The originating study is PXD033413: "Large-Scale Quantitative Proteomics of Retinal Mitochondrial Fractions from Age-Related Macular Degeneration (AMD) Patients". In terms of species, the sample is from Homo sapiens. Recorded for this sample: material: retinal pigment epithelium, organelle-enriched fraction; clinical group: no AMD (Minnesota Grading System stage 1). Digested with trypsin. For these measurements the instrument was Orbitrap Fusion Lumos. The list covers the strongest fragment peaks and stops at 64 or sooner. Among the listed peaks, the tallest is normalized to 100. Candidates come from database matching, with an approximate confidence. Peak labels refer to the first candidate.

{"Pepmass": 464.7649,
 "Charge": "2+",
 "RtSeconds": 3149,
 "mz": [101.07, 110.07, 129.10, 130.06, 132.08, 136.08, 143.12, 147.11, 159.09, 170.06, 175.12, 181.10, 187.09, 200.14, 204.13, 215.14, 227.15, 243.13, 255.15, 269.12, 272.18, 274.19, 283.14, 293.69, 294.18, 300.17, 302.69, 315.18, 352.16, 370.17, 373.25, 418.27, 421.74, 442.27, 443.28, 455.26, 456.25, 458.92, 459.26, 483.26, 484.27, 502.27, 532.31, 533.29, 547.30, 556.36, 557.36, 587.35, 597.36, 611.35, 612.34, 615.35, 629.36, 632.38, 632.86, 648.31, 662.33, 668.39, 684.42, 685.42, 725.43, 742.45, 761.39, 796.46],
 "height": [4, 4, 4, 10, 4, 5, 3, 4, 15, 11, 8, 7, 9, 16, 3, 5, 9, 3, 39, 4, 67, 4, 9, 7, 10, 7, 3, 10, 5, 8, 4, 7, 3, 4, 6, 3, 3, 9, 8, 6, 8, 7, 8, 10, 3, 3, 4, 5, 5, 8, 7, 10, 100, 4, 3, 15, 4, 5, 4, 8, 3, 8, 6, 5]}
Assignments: y1 = 147.11; y4 = 418.27; y5 = 532.31; y6 = 629.36; y6^2+ = 315.18; y7 = 742.45; b2 = 300.17; y1-H2O = 129.10; y6-H2O = 611.35; y6-NH3 = 612.34; a2 = 272.18; precursor-NH3^2+ = 456.25; int(TL) = 215.14; int(PNG) = 269.12; int(PNGT) = 370.17; int(PNGTL) = 483.26; imm(W) = 159.09
Possible identities:
1. WLPNGTLK (99%)
Molecular formula: C44H69N11O11
Theoretical neutral mass: 927.5178 Da
Bonds covered: 5 of 7
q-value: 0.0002
Observed mass: 927.515 Da